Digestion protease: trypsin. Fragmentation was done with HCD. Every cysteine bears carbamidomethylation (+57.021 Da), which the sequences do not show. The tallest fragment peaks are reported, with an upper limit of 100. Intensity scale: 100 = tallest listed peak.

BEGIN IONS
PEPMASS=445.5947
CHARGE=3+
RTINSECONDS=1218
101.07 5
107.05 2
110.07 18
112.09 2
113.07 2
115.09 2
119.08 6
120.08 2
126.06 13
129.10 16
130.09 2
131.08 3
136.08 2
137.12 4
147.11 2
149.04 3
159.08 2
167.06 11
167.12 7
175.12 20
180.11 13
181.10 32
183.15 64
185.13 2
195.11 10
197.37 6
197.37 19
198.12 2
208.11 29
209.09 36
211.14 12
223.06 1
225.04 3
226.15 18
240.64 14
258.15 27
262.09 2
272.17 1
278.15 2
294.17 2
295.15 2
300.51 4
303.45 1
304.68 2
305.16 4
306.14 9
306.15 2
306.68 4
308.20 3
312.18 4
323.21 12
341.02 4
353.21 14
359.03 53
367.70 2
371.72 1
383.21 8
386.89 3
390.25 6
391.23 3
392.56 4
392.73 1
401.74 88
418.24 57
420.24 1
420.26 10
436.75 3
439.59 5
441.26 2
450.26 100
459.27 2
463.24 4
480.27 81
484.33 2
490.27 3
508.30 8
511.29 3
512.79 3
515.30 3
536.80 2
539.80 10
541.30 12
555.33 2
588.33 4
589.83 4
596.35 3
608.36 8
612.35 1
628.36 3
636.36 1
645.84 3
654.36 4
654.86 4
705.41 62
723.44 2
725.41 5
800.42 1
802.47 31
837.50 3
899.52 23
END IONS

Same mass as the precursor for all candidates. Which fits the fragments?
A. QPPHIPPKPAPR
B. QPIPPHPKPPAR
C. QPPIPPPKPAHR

C
Compare the matched b and y ions: 3 for A, 6 for B and 14 for C.

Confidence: very high, 99%
Peak identities:
mz,ion
101.07,a1
110.07,immonium H
112.09,immonium R-NH3
167.12,internal PP-CO
175.12,y1
183.15,internal PI-CO
195.11,internal PP
198.12,a2
208.11,b2-H2O
209.09,b2-NH3
211.14,internal PI
226.15,internal PK
240.64,y4++
294.17,y2-H2O
295.15,y2-NH3
304.68,y5++
305.16,b3-H2O
306.14,b3-NH3
306.15,internal PAH
308.20,internal PPI
312.18,y2
323.21,internal PPK
353.21,y6++
383.21,y3
401.74,y7++
418.24,b4-H2O
420.26,internal PPPK
439.59,parent-H2O+++
450.26,y8++
463.24,y4-NH3
480.27,y4
515.30,b5-H2O
555.33,y10++
608.36,y5
612.35,b6-H2O
628.36,internal PPKPAH
705.41,y6
802.47,y7
837.50,b8-H2O
899.52,y8